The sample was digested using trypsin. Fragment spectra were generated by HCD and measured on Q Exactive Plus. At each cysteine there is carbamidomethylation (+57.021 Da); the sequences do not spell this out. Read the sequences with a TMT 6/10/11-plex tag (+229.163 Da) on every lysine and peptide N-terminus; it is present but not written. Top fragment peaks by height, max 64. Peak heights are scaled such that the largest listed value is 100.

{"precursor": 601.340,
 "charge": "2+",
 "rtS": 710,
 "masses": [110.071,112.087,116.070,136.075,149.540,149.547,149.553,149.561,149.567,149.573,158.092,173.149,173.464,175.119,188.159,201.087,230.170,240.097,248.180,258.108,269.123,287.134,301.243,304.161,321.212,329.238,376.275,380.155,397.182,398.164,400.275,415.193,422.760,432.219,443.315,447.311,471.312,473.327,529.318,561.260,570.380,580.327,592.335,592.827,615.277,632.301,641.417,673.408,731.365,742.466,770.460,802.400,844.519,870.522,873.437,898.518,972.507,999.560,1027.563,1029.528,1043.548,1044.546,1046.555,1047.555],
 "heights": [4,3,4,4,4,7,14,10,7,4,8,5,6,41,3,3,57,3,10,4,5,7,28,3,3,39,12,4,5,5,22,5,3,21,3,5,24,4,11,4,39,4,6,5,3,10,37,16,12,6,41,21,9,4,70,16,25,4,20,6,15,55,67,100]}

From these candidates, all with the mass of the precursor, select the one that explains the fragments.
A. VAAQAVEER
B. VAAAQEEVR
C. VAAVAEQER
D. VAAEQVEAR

Final answer: C, VAAVAEQER. Match counts for b and y ions: 10 for A, 8 for B, 16 for C and 8 for D.

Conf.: confident
Fragment assignments: 112.087 (Imm-R-17) | 158.092 (y1-17) | 175.119 (y1) | 201.087 (int(AE)) | 230.170 (intact tag) | 240.097 (int(EQ-18)) | 258.108 (int(EQ)) | 287.134 (y2-17) | 301.243 (a1) | 304.161 (y2) | 329.238 (b1) | 400.275 (b2) | 415.193 (y3-17) | 432.219 (y3) | 443.315 (a3) | 471.312 (b3) | 561.260 (y4) | 570.380 (b4) | 592.335 (precursor-18^2) | 592.827 (precursor-17^2) | 615.277 (y5-17) | 632.301 (y5) | 641.417 (b5) | 731.365 (y6) | 742.466 (a6) | 770.460 (b6) | 802.400 (y7) | 870.522 (a7) | 873.437 (y8) | 898.518 (b7) | 999.560 (a8) | 1027.563 (b8)